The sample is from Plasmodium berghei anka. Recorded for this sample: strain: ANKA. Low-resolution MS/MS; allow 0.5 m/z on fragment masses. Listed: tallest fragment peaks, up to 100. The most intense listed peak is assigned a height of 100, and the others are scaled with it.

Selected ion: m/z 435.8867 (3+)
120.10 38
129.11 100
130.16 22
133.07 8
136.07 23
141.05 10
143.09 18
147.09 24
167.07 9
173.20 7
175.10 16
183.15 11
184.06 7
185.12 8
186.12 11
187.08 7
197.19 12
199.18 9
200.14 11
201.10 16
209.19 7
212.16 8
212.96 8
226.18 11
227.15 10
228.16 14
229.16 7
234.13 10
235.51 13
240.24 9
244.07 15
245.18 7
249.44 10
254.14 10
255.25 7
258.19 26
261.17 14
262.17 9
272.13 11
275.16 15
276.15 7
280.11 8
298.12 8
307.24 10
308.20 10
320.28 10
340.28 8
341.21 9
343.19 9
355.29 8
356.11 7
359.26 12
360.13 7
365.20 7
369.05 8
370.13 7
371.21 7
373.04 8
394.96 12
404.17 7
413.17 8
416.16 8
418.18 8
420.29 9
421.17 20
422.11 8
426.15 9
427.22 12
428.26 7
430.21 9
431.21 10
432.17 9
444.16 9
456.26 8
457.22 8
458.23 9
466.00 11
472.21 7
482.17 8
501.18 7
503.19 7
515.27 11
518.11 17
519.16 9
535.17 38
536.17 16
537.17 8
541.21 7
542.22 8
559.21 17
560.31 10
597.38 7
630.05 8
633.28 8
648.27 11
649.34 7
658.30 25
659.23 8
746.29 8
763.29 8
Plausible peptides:
- VKDSLDINC(+57.02)NK | 0.99
Elemental formula: C53H92N16O20S
Calculated monoisotopic mass: 1304.6395 Da
Intensity explained: 31%
Order not fixed by the main ion series: V1-K2
What each peak is: y1-H2O at 129.11, y1 at 147.09, a2 at 200.14, b2 at 228.16, y2-NH3 at 244.07, y2 at 261.17, b5(2+) at 272.13, b3 at 343.19, y3-NH3 at 404.17, b4-NH3 at 413.17, y3 at 421.17, y3 iso1 at 422.11, b4 at 430.21, y8(2+) at 482.17, y4 at 535.17, y4 iso1 at 536.17, y5 at 648.27, b6 at 658.30, b6 iso1 at 659.23, y6 at 763.29